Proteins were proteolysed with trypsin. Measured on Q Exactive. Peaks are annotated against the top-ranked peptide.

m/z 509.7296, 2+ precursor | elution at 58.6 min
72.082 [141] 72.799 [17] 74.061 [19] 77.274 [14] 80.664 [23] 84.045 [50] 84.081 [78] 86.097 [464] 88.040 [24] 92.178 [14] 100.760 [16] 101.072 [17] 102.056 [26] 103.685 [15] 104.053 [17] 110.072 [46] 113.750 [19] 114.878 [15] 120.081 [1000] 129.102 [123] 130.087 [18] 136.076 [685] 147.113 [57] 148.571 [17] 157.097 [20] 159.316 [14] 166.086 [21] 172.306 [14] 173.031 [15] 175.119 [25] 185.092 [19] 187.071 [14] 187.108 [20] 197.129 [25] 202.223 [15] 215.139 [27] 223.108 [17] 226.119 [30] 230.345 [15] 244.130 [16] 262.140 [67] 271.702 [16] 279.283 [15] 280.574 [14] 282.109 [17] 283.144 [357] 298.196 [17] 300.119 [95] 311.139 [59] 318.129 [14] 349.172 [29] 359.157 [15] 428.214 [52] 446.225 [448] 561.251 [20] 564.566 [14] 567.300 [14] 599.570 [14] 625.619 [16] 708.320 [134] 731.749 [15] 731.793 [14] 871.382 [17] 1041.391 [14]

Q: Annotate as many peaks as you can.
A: y1 +K 147.11; y2 +D 262.14; y3 +S 349.17; y4 +P 446.23; y5 +D 561.25; y6 +F 708.32; y7 +Y 871.38; b2 +FY 311.14; y1-H2O 129.10; y1-NH3 130.09; y2-H2O 244.13; y4-H2O 428.21; a2 283.14; int(PS-CO) 157.10; int(PS) 185.09; int(DPS-H2O) 282.11; int(DPS) 300.12; imm K-NH3 84.08; imm D 88.04; imm F 120.08; imm Y 136.08

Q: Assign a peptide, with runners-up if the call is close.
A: FYFDPSDK
Assignment confidence: 99%

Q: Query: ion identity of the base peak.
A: Peak m/z 120.081 -> imm F: the immonium ion of phenylalanine.

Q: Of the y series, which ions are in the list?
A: y1, y2, y3, y4, y5, y6 and y7.